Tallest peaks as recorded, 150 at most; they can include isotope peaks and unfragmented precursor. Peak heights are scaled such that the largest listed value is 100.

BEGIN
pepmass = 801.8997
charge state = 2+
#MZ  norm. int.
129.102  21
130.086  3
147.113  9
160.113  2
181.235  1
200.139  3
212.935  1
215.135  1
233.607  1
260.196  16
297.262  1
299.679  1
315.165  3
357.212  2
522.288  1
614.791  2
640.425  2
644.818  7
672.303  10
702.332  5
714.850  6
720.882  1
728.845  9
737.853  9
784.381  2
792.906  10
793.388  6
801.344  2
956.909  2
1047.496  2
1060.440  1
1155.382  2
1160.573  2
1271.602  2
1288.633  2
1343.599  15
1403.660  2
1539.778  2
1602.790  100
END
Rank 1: no peptide assigned
Neutral mass: 1601.785 Da

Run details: Derived from Homo sapiens. Sample details: material: cerebrospinal fluid. Cleaved with trypsin. MS instrument: Q Exactive. Fragments with a clear isotope pattern were recalculated as singly charged ions.